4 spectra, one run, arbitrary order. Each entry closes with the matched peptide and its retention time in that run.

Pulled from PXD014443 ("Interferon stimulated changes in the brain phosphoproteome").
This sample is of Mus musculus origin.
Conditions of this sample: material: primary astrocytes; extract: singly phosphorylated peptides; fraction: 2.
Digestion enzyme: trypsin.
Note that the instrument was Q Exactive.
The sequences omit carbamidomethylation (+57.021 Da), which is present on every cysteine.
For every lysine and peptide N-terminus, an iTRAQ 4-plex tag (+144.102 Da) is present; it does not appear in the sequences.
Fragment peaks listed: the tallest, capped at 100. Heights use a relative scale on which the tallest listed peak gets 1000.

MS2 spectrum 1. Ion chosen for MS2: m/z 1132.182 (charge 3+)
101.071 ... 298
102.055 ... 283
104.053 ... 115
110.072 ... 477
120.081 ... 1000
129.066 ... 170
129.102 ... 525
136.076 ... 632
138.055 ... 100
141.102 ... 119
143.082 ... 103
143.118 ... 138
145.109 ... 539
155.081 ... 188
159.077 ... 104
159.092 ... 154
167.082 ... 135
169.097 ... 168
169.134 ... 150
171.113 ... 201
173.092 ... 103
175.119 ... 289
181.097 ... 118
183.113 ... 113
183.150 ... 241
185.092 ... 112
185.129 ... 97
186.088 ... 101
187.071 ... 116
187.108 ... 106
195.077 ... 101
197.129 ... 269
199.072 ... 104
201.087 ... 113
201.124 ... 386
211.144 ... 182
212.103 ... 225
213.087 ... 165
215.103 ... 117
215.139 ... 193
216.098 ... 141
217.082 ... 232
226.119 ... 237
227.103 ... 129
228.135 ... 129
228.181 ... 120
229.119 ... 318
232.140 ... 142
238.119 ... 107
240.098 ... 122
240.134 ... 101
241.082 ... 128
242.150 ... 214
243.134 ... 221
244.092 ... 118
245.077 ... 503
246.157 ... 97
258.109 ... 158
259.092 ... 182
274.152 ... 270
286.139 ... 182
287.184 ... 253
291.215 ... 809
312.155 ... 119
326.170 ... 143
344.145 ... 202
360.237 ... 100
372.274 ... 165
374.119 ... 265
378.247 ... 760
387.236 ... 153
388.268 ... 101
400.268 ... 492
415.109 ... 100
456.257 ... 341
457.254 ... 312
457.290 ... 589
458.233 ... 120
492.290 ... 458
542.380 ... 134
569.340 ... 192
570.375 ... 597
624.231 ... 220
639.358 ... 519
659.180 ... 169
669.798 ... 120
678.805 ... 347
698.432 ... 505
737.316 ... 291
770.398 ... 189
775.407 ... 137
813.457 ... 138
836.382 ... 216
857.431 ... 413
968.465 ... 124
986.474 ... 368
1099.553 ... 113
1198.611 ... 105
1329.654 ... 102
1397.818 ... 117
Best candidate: AALGLQDS(+79.97)DDEDAAVDIDEQIESMFNSK (0.99)
Ions assigned: immonium F = 120.081 | y1 = 291.215 | y2 = 378.247 | b5 = 570.375 | b4 = 457.290 | intact tag = 145.109 | y4 = 639.358 | b6 = 698.432 | b3 = 400.268 | y3 = 492.290 | y6 = 857.431 | y7 = 986.474 | immonium Q = 101.071 | immonium E = 102.055 | b2 = 287.184 | int(ALG) = 242.150 | int(DID) = 344.145 | y5 = 770.398 | int(AVD) = 286.139 | a3 = 372.274 | int(DAA) = 258.109 | b7 = 813.457 | a5 = 542.380 | y7-H2O = 968.465 | immonium M = 104.053 | y8 = 1099.553 | y2-H2O = 360.237
Elution time: 161.6 minutes

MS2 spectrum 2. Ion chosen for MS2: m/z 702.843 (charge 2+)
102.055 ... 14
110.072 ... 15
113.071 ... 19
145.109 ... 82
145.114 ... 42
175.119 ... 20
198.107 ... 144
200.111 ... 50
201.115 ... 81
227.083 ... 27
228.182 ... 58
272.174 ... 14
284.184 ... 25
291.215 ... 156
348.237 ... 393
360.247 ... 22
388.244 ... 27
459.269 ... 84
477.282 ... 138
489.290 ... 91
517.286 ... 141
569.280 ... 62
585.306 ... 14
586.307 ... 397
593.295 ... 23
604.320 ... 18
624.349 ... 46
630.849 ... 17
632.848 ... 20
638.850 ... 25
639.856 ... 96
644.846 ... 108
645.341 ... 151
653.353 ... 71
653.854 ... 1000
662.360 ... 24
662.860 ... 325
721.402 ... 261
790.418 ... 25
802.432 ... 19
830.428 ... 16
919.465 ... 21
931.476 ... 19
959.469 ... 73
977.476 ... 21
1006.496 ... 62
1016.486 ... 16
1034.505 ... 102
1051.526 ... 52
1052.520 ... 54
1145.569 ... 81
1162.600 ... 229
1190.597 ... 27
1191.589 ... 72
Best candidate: RSES(+79.97)PFEGK (0.99)
Ions assigned: p-H3PO4²⁺ = 653.854 | b4-H3PO4 = 586.307 | y2 = 348.237 | y5 = 721.402 | y1 = 291.215 | b3 = 517.286 | y3 = 477.282 | a3 = 489.290 | y3-H2O = 459.269 | intact tag = 145.109 | b7-H3PO4 = 959.469 | y8-H3PO4 = 1006.496 | y4 = 624.349 | b2 = 388.244 | y6-H3PO4 = 790.418 | a2 = 360.247 | y7-H3PO4 = 919.465 | b6-H3PO4 = 830.428 | b8-H3PO4 = 1016.486 | immonium E = 102.055
Elution time: 56.2 minutes

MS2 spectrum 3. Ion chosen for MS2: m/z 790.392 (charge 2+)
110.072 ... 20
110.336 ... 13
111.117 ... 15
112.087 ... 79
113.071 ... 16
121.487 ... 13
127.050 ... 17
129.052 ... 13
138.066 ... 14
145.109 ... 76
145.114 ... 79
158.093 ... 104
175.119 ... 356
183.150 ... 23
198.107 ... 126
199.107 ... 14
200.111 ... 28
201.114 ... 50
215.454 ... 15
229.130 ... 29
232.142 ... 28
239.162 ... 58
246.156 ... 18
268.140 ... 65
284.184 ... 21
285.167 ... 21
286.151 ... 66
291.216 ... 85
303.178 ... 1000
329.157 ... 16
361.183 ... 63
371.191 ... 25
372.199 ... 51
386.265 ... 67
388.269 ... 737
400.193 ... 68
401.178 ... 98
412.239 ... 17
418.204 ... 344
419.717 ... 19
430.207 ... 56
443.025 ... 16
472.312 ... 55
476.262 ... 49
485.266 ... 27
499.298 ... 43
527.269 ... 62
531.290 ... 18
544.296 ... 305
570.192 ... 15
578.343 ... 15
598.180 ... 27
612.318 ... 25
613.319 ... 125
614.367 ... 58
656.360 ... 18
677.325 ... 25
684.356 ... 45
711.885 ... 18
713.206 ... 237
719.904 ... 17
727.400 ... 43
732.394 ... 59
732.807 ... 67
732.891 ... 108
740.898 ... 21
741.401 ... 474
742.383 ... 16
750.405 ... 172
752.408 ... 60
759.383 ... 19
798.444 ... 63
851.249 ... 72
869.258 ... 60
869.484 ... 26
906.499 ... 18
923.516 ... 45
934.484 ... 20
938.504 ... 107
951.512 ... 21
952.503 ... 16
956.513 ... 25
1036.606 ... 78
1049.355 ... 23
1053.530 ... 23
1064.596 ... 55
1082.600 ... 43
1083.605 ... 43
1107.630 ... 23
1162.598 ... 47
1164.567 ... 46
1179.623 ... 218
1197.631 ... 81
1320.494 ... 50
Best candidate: RQDS(+79.97)AGPILDGAR (0.99)
Ions assigned: y3 = 303.178 | p-H3PO4²⁺ = 741.401 | y1 = 175.119 | y4 = 418.204 | b3 = 544.296 | b10-H3PO4 = 1179.623 | b4-H3PO4 = 613.319 | y10-H3PO4 = 938.504 | y1-NH3 = 158.093 | y4-NH3 = 401.178 | immonium R-NH3 = 112.087 | intact tag = 145.109 | y4-H2O = 400.193 | y3-NH3 = 286.151 | y8 = 798.444 | b3-NH3 = 527.269 | b9-H3PO4 = 1064.596 | b8-H3PO4²⁺ = 476.262 | b5-H3PO4 = 684.356 | y2-NH3 = 229.130 | y9 = 869.484 | b6-H3PO4²⁺ = 371.191 | y11-H3PO4 = 1053.530 | y3-H2O = 285.167 | b8-H3PO4 = 951.512 | b7-H3PO4²⁺ = 419.717 | y2 = 246.156 | y5 = 531.290 | b2-NH3 = 412.239
Elution time: 62.2 minutes

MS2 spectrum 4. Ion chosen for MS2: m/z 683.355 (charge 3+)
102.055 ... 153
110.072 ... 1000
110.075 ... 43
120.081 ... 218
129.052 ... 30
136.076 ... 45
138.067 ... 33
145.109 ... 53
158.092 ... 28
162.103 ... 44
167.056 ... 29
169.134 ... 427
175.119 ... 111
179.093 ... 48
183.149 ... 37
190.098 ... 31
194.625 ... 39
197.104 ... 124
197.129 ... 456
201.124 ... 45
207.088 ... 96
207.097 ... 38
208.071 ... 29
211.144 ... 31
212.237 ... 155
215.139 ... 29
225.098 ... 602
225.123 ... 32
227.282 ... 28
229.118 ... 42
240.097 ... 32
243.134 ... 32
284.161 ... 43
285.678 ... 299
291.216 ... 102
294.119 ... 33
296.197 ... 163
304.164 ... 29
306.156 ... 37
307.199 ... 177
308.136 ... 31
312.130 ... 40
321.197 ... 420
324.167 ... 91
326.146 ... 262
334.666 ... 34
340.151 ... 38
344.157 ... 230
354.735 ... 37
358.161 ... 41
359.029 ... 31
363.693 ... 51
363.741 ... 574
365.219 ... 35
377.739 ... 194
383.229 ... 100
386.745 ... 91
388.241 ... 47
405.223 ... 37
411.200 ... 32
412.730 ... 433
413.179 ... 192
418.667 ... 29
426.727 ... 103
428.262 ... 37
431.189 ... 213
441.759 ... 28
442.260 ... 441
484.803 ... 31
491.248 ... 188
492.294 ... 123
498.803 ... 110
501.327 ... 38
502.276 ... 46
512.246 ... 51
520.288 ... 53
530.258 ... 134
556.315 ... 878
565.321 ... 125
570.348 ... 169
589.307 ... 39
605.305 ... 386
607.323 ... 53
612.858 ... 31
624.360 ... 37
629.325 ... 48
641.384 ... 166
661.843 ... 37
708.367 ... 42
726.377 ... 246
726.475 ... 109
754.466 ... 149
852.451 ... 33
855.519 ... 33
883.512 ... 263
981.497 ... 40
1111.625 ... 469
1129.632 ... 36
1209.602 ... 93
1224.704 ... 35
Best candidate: SRLS(+79.97)AIEIDIPVVSHST (0.99)
Ions assigned: immonium H = 110.072 | b9-H3PO4²⁺ = 556.315 | int(SH) = 225.098 | b9-H3PO4 = 1111.625 | int(PV) = 197.129 | b7-H3PO4²⁺ = 442.260 | int(PV-CO) = 169.134 | b5-H3PO4²⁺ = 321.197 | b9²⁺ = 605.305 | b4-H3PO4²⁺ = 285.678 | b7-H3PO4 = 883.512 | y3-H2O = 326.146 | y7 = 726.377 | y3 = 344.157 | y4 = 431.189 | b6-H3PO4²⁺ = 377.739 | y4-H2O = 413.179 | b7²⁺ = 491.248 | b4-H3PO4 = 570.348 | b5-H3PO4 = 641.384 | int(PVV) = 296.197 | y1-H2O = 102.055 | b6-H3PO4 = 754.466 | y5 = 530.258 | int(SH-CO) = 197.104 | b8-H3PO4²⁺ = 498.803 | b6²⁺ = 426.727 | int(PVVS) = 383.229 | int(SH-H2O) = 207.088 | b9 = 1209.602 | int(VSH) = 324.167 | int(PVVSHS) = 607.323 | int(PVVSH) = 520.288 | intact tag = 145.109 | y5-H2O = 512.246 | y7²⁺ = 363.693 | y6 = 629.325 | b2 = 388.241 | int(ID-CO) = 201.124 | y7-H2O = 708.367 | int(ID) = 229.118 | int(EID) = 358.161 | int(SHS) = 312.130 | b7 = 981.497 | b2²⁺ = 194.625 | b3 = 501.327 | y2 = 207.097 | int(EID-H2O) = 340.151 | int(IP-CO) = 183.149 | b10²⁺ = 661.843 | int(VSH-H2O) = 306.156 | b10-H3PO4 = 1224.704 | b4²⁺ = 334.666 | b6 = 852.451 | int(SHS-H2O) = 294.119 | int(IE) = 243.134 | int(VSHS) = 411.200 | int(IE-H2O) = 225.123 | int(IP) = 211.144 | b10-H3PO4²⁺ = 612.858 | int(IE-CO) = 215.139
Elution time: 145.6 minutes